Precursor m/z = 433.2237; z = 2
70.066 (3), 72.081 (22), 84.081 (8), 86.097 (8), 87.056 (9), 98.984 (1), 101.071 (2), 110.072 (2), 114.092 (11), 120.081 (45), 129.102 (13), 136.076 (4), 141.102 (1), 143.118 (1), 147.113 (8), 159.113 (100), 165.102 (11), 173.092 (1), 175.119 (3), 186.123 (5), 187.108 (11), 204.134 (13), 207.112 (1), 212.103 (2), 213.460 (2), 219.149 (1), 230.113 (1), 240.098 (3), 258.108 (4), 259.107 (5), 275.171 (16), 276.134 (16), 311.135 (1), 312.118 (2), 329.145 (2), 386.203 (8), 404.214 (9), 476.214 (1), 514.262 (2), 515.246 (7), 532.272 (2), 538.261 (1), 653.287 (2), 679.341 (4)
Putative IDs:
- SVFQEAGK (99%)
Modified residues: none; Chemical formula: C38H60N10O13; Bonds covered: 6 of 7; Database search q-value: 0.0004; Measured neutral mass: 864.433 Da
Fragment ions: y1 = 147.113 | y2 = 204.134 | y3 = 275.171 | y4 = 404.214 | y5 = 532.272 | y6 = 679.341 | b2 = 187.108 | y1-H2O = 129.102 | y2-H2O = 186.123 | y4-H2O = 386.203 | y5-H2O = 514.262 | y5-NH3 = 515.246 | a2 = 159.113 | int QE-CO = 230.113 | int QE-H2O = 240.098 | int QE = 258.108 | int FQ = 276.134 | int QEA-H2O = 311.135 | int QEA = 329.145 | int FQEA = 476.214 | Imm-V = 72.081 | Imm-K-NH3 = 84.081 | Imm-Q = 101.071 | Imm-F = 120.081

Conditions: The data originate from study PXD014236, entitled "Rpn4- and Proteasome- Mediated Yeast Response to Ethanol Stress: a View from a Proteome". The specimen is from Saccharomyces cerevisiae. Sample conditions: medium: YPD. Protein cleavage by trypsin. Measured on Q Exactive HF.